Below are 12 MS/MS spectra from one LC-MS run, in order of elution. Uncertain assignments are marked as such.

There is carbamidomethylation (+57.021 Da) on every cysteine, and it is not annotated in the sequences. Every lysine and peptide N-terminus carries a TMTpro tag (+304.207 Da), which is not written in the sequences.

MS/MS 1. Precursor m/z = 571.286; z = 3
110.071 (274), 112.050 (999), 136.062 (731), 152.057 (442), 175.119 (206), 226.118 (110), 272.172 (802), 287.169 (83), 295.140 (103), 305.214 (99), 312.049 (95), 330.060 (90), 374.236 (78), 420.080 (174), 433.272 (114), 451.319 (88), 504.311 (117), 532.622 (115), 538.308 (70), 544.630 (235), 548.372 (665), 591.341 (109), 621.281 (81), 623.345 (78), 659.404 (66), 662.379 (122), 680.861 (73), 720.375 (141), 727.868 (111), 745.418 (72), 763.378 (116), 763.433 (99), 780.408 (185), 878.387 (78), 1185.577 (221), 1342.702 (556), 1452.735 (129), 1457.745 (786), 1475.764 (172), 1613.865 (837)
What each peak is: y1 +R 175.119, y2 +P 272.172, y7 878.387, b1 +Q 433.272, b2 +A 504.311, b3 +S 591.341, b4 +A 662.379, b5 +T 763.433, y7-H3PO4 780.408, b5-H2O 745.418, b11-H3PO4 1342.702, b12-H3PO4²⁺ 720.375, int(APG) 226.118, tag ion 305.214
Putative peptide: QASATAPGRES(+79.97)PR, confident

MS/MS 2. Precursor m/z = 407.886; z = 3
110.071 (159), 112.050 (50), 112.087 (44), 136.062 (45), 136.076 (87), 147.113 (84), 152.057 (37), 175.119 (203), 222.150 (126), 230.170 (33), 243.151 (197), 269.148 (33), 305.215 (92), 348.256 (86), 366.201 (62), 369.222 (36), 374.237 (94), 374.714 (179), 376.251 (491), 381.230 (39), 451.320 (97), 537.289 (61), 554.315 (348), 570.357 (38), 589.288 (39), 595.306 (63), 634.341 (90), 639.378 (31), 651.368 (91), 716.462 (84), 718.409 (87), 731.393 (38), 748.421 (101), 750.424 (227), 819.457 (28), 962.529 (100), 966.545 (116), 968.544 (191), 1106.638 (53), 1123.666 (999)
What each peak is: y1 +R 175.119, y4²⁺ +PGR 243.151, b1 +A 376.251, b3 +PP 570.357, y5-H3PO4 554.315, y6-H3PO4 651.368, y7-H3PO4 748.421, y7-H3PO4²⁺ 374.714, b4-H3PO4 639.378, a1 348.256, imm. R-NH3 112.087, tag ion 305.215
Putative peptide: APPS(+79.97)PGRR, confident

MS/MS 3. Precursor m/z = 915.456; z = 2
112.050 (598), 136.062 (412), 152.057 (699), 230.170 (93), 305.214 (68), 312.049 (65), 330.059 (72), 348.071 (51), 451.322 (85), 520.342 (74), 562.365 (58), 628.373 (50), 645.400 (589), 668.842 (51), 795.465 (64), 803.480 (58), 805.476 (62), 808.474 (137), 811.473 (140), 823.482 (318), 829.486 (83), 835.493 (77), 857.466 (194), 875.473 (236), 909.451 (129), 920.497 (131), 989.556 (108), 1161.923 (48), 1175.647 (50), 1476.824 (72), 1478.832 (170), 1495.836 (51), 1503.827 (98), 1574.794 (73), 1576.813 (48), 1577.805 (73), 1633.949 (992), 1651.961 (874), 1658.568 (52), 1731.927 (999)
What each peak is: y1 +K 451.322, y5 823.482, b2 +TR 562.365, y2-H2O 520.342, y5-H2O 805.476, y7-H3PO4 989.556, b3-H3PO4 645.400, b5-H3PO4 909.451, tag ion 305.214
Putative peptide: TRT(+79.97)PS(+79.97)PTSSK, likely; TRT(+79.97)PSPTSS(+79.97)K, unlikely

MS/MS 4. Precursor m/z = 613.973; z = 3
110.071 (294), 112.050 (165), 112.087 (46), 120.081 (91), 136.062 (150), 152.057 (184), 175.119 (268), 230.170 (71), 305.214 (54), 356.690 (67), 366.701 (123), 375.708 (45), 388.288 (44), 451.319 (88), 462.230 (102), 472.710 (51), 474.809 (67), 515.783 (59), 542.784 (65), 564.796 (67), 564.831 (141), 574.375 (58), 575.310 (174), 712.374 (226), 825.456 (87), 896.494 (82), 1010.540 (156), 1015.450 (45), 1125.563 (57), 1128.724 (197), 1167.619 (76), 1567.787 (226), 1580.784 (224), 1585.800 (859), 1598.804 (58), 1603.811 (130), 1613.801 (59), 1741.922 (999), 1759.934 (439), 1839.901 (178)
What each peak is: y1 +R 175.119, y4 +ASE 462.230, y5 +L 575.310, y6 +H 712.374, y6²⁺ 356.690, y7 +L 825.456, y8 +A 896.494, y9 +N 1010.540, y10 +D 1125.563, b5²⁺ 472.710, b6 +A 1015.450, b4-H3PO4²⁺ 366.701, b7-H3PO4²⁺ 515.783, b8-H3PO4 1167.619, precursor 1839.901, imm. H 110.071, imm. R-NH3 112.087, tag ion 305.214
Putative peptide: S(+79.97)RSDNALHLASER, possible; SRS(+79.97)DNALHLASER, possible

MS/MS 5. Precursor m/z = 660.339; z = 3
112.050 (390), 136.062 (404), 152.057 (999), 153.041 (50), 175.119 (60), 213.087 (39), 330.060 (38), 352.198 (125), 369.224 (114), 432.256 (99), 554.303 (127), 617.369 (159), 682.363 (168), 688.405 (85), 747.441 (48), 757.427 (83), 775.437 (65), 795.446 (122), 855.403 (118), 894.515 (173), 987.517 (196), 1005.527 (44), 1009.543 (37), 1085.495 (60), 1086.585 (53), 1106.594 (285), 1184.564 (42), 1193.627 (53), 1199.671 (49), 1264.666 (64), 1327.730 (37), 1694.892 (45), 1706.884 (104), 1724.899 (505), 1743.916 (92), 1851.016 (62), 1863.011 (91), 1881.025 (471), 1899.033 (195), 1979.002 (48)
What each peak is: y1 +R 175.119, y3 +PP 369.224, y5 +GQ 554.303, y6 +Q 682.363, y7 +L 795.446, y8 +V 894.515, y9 +D 1009.543, y10 +P 1106.594, y11 +S 1193.627, y12 +A 1264.666, b7 1085.495, b8 +V 1184.564, y3-NH3 352.198, b3-H3PO4 617.369, b4-H3PO4 688.405, b5-H3PO4 775.437, b5-H2O 855.403, b7-H3PO4 987.517, b8-H3PO4 1086.585, b9-H3PO4 1199.671, b10-H3PO4 1327.730, precursor 1979.002
Putative peptide: RSS(+79.97)ASPDVLQGQPPR, possible; RS(+79.97)SASPDVLQGQPPR, possible

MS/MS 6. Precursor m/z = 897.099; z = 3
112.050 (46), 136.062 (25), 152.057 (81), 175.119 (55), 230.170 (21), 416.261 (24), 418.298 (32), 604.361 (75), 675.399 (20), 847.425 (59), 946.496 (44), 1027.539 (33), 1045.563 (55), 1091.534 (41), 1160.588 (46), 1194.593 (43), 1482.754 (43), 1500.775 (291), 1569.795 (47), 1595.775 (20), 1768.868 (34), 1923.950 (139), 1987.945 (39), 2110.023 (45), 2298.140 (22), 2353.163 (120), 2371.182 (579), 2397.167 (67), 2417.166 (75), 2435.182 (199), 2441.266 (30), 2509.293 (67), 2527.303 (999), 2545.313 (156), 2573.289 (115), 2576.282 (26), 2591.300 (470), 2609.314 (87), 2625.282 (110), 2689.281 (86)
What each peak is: y1 +R 175.119, y3 +LQ 416.261, y8 847.425, y9 +V 946.496, y10 +V 1045.563, y11 +D 1160.588, y14 +PSR 1500.775, b1 +L 418.298, b3 +AD 604.361, b4 +A 675.399, y14-H2O 1482.754, y15-H3PO4 1569.795, y19-H3PO4 1987.945, b8-H3PO4 1091.534, precursor 2689.281
Putative peptide: LADAM(+15.99)AES(+79.97)PSRDVVGSGTELQR, confident

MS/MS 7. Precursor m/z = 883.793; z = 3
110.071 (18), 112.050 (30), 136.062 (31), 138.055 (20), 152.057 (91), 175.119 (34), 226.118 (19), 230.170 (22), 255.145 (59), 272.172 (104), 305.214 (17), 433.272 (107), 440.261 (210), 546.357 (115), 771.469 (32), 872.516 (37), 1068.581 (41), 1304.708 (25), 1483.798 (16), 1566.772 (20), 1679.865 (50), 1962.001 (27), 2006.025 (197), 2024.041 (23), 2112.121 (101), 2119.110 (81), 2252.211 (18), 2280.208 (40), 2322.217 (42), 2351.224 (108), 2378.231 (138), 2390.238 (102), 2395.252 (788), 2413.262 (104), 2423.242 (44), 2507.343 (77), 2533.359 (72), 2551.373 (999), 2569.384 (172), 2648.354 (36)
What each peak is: y1 +R 175.119, y2 +P 272.172, y4 +PA 440.261, b1 +Q 433.272, b2 +L 546.357, b4 +PQ 771.469, b5 +T 872.516, b10 1483.798, y2-NH3 255.145, y10-H3PO4 1068.581, y15-H3PO4 1679.865, y18-H3PO4 2006.025, y19-H3PO4 2119.110, b16-H3PO4 2112.121, b18-H3PO4 2280.208, tag ion 305.214
Putative peptide: QLPQTPCTPRPLVS(+79.97)YSPAPR, likely; QLPQTPCTPRPLVSYS(+79.97)PAPR, unlikely

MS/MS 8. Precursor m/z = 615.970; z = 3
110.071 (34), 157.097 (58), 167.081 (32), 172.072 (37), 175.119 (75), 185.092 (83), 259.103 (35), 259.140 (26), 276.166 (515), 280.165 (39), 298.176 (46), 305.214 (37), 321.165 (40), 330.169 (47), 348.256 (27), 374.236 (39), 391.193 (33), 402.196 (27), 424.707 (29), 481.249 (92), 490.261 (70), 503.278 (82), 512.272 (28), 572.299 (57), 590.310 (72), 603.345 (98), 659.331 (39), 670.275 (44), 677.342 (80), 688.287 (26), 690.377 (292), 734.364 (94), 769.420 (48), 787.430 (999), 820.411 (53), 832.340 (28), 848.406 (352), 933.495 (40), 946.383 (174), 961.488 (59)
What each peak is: y1 +R 175.119, y2 +T 276.166, y3 +D 391.193, y4 +V 490.261, y5 +I 603.345, y6 +S 690.377, y7 +P 787.430, b3 +S(+79.97)ES 688.287, b5 +SG 832.340, b6 +N 946.383, y2-NH3 259.140, y7-H2O 769.420, b2-H3PO4 503.278, b3-H3PO4 590.310, b3-H2O 670.275, b4-H3PO4 677.342, b5-H3PO4 734.364, b6-H3PO4 848.406, b7-H3PO4 961.488, int(PS-CO) 157.097, int(PS-H2O) 167.081, int(GN) 172.072, int(PS) 185.092, int(SGN) 259.103, int(LPS-H2O) 280.165, int(LPS) 298.176, int(PSIVD) 512.272, tag ion 305.214
Putative peptide: S(+79.97)ESSGNLPSIVDTR, probable

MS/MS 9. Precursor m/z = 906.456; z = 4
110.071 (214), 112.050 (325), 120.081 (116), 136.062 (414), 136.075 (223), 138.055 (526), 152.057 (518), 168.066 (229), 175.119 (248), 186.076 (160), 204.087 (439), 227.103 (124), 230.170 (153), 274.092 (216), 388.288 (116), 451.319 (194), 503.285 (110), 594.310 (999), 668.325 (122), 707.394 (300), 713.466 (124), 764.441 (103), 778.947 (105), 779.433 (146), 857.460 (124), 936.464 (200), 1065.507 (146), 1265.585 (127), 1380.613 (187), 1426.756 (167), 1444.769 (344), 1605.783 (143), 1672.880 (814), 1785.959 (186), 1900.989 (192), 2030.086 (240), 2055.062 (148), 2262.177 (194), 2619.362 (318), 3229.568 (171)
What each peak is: y1 +R 175.119, y5 594.310, y6 +I 707.394, y8 +ND 936.464, y9 +E 1065.507, y11 +AE 1265.585, y12 +D 1380.613, b3²⁺ +KST(+79.97) 503.285, b8 1444.769, b9²⁺ +I 779.433, b10 +D 1672.880, b11 +I 1785.959, b12 +D 1900.989, b8-H2O 1426.756, b14-H2O 2055.062, imm. H 110.071
Putative peptide: KST(+79.97)PPSSAIDIDATGLDAEENDIPANHR, possible; KS(+79.97)TPPSSAIDIDATGLDAEENDIPANHR, unlikely

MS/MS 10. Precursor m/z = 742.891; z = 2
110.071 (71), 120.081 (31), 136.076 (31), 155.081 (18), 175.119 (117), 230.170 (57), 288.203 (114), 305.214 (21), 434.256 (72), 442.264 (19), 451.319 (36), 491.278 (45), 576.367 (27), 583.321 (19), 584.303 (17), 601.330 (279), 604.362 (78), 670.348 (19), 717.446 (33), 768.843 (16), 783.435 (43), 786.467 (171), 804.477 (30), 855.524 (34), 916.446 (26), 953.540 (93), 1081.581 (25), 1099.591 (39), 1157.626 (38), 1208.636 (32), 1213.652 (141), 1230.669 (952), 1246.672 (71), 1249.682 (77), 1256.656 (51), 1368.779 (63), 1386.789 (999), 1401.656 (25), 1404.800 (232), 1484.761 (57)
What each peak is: y1 +R 175.119, y2 +L 288.203, y5 +PSE 601.330, b1 +E 434.256, b2 +G 491.278, b3 +I 604.362, b4 +L 717.446, y5-H2O 583.321, y5-NH3 584.303, y6-H3PO4 670.348, y7-H3PO4 783.435, y9-H3PO4 953.540, b5-H3PO4 786.467, b8-H3PO4 1099.591, a3 576.367, precursor 1484.761, tag ion 305.214
Putative peptide: EGILS(+79.97)PSELR, confident

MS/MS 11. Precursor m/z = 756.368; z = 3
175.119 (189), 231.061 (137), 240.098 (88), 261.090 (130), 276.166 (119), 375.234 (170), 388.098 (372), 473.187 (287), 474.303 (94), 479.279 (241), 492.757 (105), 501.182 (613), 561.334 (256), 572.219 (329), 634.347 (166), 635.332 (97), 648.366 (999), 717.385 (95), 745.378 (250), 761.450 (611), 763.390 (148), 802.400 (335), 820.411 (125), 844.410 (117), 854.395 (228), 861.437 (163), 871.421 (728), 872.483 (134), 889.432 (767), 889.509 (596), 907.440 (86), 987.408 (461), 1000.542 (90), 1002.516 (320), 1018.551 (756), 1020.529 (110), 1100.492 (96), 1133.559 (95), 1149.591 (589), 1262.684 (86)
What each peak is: y1 +R 175.119, y2 +T 276.166, y3 +V 375.234, y4 +V 474.303, y5 +S 561.334, y6 +S 648.366, y7 +I 761.450, y8 +Q 889.509, y9 +E 1018.551, y10 +M 1149.591, y11 +L 1262.684, b2 +SS 479.279, y8-NH3 872.483, y9-H2O 1000.542, y15-H2O²⁺ 802.400, y17-H3PO4²⁺ 889.432, b4-H3PO4 635.332, b5-H3PO4 763.390, b6-H3PO4 820.411, b7-H3PO4 907.440, b7-H2O 987.408, b8-H3PO4 1020.529, b8-H2O 1100.492, int(ME) 261.090
Putative peptide: SSS(+79.97)SQGSLMEQISSVVTR, possible; SSSS(+79.97)QGSLMEQISSVVTR, possible

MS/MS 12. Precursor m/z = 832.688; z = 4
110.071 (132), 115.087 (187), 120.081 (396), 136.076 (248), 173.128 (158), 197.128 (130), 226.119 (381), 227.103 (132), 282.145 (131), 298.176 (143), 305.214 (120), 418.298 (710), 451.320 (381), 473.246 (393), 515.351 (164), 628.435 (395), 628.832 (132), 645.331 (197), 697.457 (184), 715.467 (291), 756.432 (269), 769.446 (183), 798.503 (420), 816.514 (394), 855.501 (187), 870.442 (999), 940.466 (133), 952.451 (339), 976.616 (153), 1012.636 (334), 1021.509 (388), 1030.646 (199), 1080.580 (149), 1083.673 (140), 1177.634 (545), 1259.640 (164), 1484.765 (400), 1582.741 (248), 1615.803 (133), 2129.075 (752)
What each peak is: y4 473.246, y6 +AT 645.331, y8 +PQ 870.442, y10 +PL 1080.580, y11 +P 1177.634, b1 +L 418.298, b2 +P 515.351, b3 +L 628.435, b4 +S 715.467, b5 +T 816.514, b7 +LT 1030.646, y21-H3PO4 2129.075, b4-H2O 697.457, b5-H2O 798.503, b7-H2O 1012.636, b8-H2O 1083.673, int(PV) 197.128, int(PQ) 226.119, int(SPP) 282.145, int(PLS) 298.176, imm. F 120.081, tag ion 305.214
Putative peptide: LPLSTLTAPPS(+79.97)PVNFSGSPPLPQATPSNR, possible; LPLSTLTAPPSPVNFSGS(+79.97)PPLPQATPSNR, unlikely; LPLSTLTAPPSPVNFS(+79.97)GSPPLPQATPSNR, unlikely

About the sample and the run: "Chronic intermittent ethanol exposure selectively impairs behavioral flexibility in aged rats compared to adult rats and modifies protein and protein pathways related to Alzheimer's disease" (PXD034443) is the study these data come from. Sample species: Rattus norvegicus. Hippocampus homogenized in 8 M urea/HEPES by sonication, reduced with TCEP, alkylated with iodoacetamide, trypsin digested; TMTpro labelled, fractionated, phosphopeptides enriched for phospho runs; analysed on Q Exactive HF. Experimental condition: material: hippocampus; time: young adult (8 weeks old at start); extract: phosphopeptide enrichment; tmt mix: ethanol gavage and water gavage rats; fraction: 10. Proteins were proteolysed with trypsin. Which instrument? Q Exactive HF.